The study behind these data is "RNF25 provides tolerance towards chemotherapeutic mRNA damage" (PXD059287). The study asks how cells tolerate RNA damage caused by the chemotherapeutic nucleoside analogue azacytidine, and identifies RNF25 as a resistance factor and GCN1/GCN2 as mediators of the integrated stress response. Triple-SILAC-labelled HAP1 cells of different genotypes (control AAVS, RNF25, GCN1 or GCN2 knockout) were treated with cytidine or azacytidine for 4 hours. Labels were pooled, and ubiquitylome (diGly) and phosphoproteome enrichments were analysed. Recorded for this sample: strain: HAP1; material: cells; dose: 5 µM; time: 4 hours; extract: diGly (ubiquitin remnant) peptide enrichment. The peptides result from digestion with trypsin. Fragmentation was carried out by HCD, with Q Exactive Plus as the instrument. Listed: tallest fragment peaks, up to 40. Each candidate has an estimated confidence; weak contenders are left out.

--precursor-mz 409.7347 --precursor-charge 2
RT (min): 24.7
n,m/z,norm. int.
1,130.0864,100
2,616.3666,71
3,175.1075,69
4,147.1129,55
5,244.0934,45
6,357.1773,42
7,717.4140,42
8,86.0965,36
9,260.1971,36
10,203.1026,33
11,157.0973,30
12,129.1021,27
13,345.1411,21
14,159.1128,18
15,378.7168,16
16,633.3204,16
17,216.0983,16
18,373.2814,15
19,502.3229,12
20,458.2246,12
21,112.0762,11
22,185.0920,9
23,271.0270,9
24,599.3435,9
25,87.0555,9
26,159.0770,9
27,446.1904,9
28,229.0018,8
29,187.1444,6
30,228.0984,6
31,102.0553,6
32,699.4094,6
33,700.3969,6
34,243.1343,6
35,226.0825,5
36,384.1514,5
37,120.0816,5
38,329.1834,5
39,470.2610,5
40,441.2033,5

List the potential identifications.
* TTNEIIK (confident)

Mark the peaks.
m/z 86.0965: immonium L/I
m/z 87.0555: immonium N
m/z 102.0553: immonium E
m/z 129.1021: y1-H2O
m/z 130.0864: y1-NH3
m/z 147.1129: y1
m/z 175.1075: a2
m/z 185.0920: b2-H2O
m/z 203.1026: b2
m/z 216.0983: internal TN
m/z 226.0825: internal NE-H2O
m/z 243.1343: internal EI
m/z 244.0934: internal NE
m/z 260.1971: y2
m/z 345.1411: internal TNE
m/z 357.1773: internal NEI
m/z 373.2814: y3
m/z 446.1904: b4
m/z 458.2246: internal TNEI
m/z 470.2610: internal NEII
m/z 502.3229: y4
m/z 599.3435: y5-NH3
m/z 616.3666: y5
m/z 699.4094: y6-H2O
m/z 717.4140: y6

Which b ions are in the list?
b2 and b4.

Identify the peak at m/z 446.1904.
m/z 446.1904 is identified as b4, representing the first 4 residues (TTNE), charge 1+.